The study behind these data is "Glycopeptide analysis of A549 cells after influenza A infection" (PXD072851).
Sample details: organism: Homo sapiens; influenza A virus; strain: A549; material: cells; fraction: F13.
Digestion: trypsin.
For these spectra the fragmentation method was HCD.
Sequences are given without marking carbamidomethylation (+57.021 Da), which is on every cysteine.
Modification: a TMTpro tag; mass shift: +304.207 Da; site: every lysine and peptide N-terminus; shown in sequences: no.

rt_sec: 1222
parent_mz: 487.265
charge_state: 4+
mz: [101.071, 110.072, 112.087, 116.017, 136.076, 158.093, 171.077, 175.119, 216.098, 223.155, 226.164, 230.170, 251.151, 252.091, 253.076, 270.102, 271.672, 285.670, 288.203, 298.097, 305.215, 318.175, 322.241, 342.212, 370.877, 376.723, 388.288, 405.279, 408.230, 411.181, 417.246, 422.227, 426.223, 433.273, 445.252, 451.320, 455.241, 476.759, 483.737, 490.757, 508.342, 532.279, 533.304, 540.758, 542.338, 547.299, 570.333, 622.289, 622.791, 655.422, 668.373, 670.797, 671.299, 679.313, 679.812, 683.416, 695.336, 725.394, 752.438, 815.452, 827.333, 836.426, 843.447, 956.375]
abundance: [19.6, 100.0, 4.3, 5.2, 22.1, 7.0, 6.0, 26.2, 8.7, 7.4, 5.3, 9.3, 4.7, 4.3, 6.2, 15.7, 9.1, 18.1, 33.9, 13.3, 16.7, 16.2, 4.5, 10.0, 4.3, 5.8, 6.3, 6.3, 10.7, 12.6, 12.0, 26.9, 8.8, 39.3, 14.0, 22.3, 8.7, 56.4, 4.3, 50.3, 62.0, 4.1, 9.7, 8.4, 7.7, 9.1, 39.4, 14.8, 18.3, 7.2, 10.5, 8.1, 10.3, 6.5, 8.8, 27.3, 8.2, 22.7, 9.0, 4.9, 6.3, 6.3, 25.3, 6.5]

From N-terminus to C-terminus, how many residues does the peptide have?
11 residues long.

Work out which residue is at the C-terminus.
Lysine (K)

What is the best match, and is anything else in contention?
QHICHIQGCGK
Probability correct: 0.99
Not ruled out: none

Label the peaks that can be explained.
451.32 [y(1) +K] | 226.16 [y(1)^2] | 508.34 [y(2) +G] | 668.37 [y(3) +C] | 725.39 [y(4) +G] | 433.27 [b(1) +Q] | 570.33 [b(2) +H] | 285.67 [b(2)^2] | 683.42 [b(3) +I] | 342.21 [b(3)^2] | 843.45 [b(4) +C] | 422.23 [b(4)^2] | 490.76 [b(5)^2 +H] | 547.30 [b(6)^2 +I] | 836.43 [y(5)-NH3] | 405.28 [a(1)] | 542.34 [a(2)] | 655.42 [a(3)] | 815.45 [a(4)] | 223.16 [int. HI-CO] | 251.15 [int. HI] | 270.10 [int. CH-CO] | 298.10 [int. CH] | 411.18 [int. HIC] | 101.07 [Q immonium] | 110.07 [H immonium] | 305.22 [whole tag]

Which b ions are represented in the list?
b1, b2, b3, b4, b5 and b6.

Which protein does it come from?
Transcription factor Sp1 (SP1, P08047, Homo sapiens), residues 625 to 635.

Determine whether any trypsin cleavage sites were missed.
None.

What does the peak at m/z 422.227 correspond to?
Ion b(4)^2 is the peak at m/z 422.227: the first 4 residues (QHIC), charge 2+.